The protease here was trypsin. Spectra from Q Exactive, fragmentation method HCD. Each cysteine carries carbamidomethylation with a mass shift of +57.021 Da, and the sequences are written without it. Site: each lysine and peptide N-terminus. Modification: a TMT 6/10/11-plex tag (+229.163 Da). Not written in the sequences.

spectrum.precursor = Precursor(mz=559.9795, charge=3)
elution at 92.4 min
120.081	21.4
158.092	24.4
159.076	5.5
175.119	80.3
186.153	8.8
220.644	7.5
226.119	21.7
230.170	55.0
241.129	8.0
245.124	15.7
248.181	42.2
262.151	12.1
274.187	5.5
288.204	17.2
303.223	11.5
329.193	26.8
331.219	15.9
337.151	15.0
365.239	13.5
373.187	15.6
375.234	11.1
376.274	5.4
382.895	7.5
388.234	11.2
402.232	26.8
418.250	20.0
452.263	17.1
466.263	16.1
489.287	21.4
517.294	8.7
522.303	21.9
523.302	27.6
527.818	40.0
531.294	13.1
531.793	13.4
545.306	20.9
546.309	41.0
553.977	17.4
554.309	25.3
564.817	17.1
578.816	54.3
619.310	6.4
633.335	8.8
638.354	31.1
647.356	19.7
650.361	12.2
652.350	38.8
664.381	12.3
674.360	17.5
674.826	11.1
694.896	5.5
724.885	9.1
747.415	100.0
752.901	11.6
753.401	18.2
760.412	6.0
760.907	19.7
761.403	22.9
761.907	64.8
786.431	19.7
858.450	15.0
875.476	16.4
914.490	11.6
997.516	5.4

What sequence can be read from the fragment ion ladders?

The neutral mass is 1676.917 Da for the 3+ precursor at m/z 559.9795.

In the y series, reading runs from the C-terminus and begins at water plus a proton (19.018):
y1 175.119: +156.101 = R
y2 262.151: +87.032 = S
y3 375.234: +113.083 = L/I
y4 522.303: +147.069 = F
y5 650.361: +128.058 = Q
y6 747.415: +97.054 = P
y7 875.476: +128.061 = Q
Delta mass, final y ion to intact peptide (MH+): 802.45 = residues left unassigned

The b ions, taken from the N-terminus, build up from a proton (1.007):
b1 331.219: +330.212 = T with the terminal +229.16
b2 418.250: +87.031 = S
b3 489.287: +71.037 = A
b4 546.309: +57.022 = G
b5 647.356: +101.047 = T

Joining the ladders at b 647.356 and y 875.476: 156.10 = R

Peptide: TSAGTRQPQFISR | calculated mass: 1676.916 Da. Telling L from I takes more than these masses.

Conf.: 0.99
Annotated peaks:
747.415 → y6
175.119 → y1
230.170 → cleaved tag
578.816 → b9^2+
546.309 → b4
652.350 → b10^2+
402.232 → b6^2+
554.309 → precursor-NH3^3+
158.092 → y1-NH3
522.303 → y4
226.119 → internal QP
489.287 → b3
120.081 → Imm-F
418.250 → b2
786.431 → b6-NH3
647.356 → b5
674.360 → y12^2+
553.977 → precursor-H2O^3+
875.476 → y7
466.263 → b7^2+
331.219 → b1
245.124 → y2-NH3
373.187 → internal PQF
858.450 → y7-NH3
650.361 → y5
262.151 → y2
914.490 → b7-NH3
303.223 → a1
375.234 → y3
633.335 → y5-NH3
159.076 → internal SA